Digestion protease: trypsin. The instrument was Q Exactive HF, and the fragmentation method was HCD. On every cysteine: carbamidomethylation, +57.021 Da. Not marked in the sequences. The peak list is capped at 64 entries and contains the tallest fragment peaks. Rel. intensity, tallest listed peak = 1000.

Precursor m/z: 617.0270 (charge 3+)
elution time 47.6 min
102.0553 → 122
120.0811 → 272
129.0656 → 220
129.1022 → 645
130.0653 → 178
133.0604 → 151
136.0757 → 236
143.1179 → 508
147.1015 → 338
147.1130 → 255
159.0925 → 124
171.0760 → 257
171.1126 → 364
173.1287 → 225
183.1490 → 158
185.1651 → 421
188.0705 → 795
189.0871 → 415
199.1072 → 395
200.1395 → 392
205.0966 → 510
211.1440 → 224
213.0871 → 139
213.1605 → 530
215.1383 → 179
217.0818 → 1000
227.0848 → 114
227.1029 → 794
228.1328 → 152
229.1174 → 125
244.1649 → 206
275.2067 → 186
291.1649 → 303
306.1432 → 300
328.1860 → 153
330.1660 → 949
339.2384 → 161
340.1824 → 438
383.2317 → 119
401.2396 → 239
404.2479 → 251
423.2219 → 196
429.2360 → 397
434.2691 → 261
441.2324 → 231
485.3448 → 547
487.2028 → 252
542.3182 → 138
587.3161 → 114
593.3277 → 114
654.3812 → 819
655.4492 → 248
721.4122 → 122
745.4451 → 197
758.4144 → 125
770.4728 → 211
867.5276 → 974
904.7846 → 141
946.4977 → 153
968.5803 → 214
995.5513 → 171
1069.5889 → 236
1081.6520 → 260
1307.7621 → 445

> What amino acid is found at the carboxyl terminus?
Lysine, written K.

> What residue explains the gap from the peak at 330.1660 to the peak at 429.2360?
The gap comes to 99.0700. The residue that fits is valine (V), residue mass 99.0684.

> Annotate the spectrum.
y1 at 147.1130 | y2 at 275.2067 | y4 at 485.3448 | y6 at 655.4492 | y7 at 770.4728 | y8 at 867.5276 | y8 2+ at 434.2691 | y9 at 968.5803 | y10 at 1081.6520 | y12 at 1307.7621 | y12 2+ at 654.3812 | b2 at 217.0818 | b3 at 330.1660 | b4 at 429.2360 | b5 at 542.3182 | y1-H2O at 129.1022 | a2 at 189.0871 | a4 at 401.2396 | int DLV at 328.1860 | int PLK at 339.2384 | int PELT at 441.2324 | int PDGLPL at 593.3277 | immonium E at 102.0553

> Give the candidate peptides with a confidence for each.
TDLVIPELTPDGLPLKK
Match probability: 99%